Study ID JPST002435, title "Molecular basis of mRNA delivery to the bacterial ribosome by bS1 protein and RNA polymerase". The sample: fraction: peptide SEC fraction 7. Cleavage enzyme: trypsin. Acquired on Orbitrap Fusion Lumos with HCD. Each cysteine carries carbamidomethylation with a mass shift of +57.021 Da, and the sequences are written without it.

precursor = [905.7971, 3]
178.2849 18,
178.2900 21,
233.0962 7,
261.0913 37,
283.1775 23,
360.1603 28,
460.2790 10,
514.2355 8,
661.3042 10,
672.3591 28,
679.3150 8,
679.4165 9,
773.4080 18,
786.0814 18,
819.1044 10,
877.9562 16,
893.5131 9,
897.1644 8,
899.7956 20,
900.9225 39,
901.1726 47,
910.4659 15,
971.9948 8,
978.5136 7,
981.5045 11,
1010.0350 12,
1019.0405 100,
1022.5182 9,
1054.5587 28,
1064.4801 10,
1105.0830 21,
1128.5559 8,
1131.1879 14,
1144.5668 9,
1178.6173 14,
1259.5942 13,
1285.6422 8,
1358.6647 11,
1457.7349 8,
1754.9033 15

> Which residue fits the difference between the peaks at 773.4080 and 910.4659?
A residue mass of 137.0589, that of histidine (H), matches the observed gap of 137.0579.

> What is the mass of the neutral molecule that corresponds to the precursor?
With 1.00728 as the proton mass, (m/z − 1.00728) × 3 = 2714.369 Da.

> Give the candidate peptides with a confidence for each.
1) MEVFTAPGKPTVVVDYAHTPDALEK [near certain]

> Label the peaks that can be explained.
m/z 233.0962: a(2)
m/z 261.0913: b(2)
m/z 283.1775: int PGK
m/z 360.1603: b(3)
m/z 460.2790: y(4)
m/z 661.3042: b(6)-H2O
m/z 672.3591: y(6)
m/z 679.3150: b(6)
m/z 773.4080: y(7)
m/z 786.0814: y(22)(3+)
m/z 819.1044: y(23)(3+)
m/z 877.9562: y(16)(2+)
m/z 899.7956: precursor-H2O(3+)
m/z 910.4659: y(8)
m/z 971.9948: b(18)(2+)
m/z 981.5045: y(9)
m/z 1010.0350: y(19)-H2O(2+)
m/z 1019.0405: y(19)(2+)
m/z 1022.5182: b(19)(2+)
m/z 1054.5587: y(20)(2+)
m/z 1105.0830: y(21)(2+)
m/z 1128.5559: b(21)(2+)
m/z 1144.5668: y(10)
m/z 1178.6173: y(22)(2+)
m/z 1259.5942: y(11)
m/z 1358.6647: y(12)
m/z 1457.7349: y(13)
m/z 1754.9033: y(16)